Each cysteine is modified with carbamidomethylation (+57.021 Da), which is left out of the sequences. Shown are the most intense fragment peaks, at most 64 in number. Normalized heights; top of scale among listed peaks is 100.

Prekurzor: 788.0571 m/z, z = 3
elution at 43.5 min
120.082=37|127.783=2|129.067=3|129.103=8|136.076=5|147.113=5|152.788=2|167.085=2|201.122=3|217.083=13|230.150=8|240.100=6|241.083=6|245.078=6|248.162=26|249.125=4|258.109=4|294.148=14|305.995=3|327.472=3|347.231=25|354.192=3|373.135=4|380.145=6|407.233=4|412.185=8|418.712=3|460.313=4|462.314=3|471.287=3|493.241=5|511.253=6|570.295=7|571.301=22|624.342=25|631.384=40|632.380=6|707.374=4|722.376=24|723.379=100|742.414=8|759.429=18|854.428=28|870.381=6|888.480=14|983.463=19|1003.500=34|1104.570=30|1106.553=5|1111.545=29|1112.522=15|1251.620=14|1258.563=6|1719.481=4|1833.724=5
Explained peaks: imm. F (120.082); y1-H2O (129.103); y1 (147.113); internal-VT (201.122); internal-TD (217.083); y2-H2O (230.150); internal-EQ-H2O (240.100); internal-DE (245.078); y2 (248.162); internal-FT (249.125); internal-EQ (258.109); y3 (347.231); internal-DEQ (373.135); internal-PGEQ (412.185); y4 (460.313); y9-H2O^2+ (493.241); internal-PGEQV (511.253); b6 (624.342); y6 (631.384); b7-H2O (707.374); y7-NH3 (742.414); y7 (759.429); b8 (854.428); y8 (888.480); b9 (983.463); y9 (1003.500); y10 (1104.570); b10 (1111.545); y11 (1251.620)
ID: IPGEQVTEEQFTDEQGNIVTK
Probability: 99%
Next best: -
Molecular formula: C101H160N26O39
From protein: Ankyrin-1 (ANK1, P16157)
Position in protein: 1805-1825
Residues the ladder does not order: I1-V6, T7-E8, G16-N17

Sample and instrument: Biological source: Homo sapiens. The method of fragmentation was HCD.